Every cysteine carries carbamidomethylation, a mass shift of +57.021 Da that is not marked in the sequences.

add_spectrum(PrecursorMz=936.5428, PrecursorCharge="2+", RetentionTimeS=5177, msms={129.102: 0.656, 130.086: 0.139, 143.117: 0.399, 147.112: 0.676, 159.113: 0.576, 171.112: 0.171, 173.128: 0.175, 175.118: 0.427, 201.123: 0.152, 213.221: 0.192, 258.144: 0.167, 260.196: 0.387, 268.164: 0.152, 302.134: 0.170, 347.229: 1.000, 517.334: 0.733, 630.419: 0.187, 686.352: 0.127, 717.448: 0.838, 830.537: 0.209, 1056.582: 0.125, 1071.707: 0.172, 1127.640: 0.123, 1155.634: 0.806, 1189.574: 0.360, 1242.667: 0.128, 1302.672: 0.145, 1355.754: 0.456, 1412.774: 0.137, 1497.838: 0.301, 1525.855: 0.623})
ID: SVDEVRDKLISLGLSLK
Confidence: almost certain, 99%
Other contenders: none in contention
Modified residues: none; Monoisotopic mass: 1871.0728 Da; Intensity explained: 84%; Backbone bonds with an ion: 11 of 16; Source protein: DNA-directed RNA polymerase subunit alpha (NMQ05_14460, A0ACD4B485); Position in protein: 293-309; Stretches of unproven order: S1-D3, E4-R6, K8-L9
Fragment assignments: y3 (347.229), y7 (717.448), b10 (1155.634), y5 (517.334), y1 (147.112), y1-18 (129.102), b14 (1525.855), a2 (159.113), b12 (1355.754), LG-28 internal (143.117), y2 (260.196), y8 (830.537), y6 (630.419), IS-28 internal (173.128), y10 (1071.707), LG internal (171.112), b3 (302.134), SLG internal (258.144), IS internal (201.123), y1-17 (130.086), b13 (1412.774), b11 (1242.667), b6 (686.352), a10 (1127.640)

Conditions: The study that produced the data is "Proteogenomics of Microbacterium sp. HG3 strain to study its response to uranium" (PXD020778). Organism: Microbacterium sp. Sample details: strain: HG3. The protease used was trypsin. The instrument used was Q Exactive HF.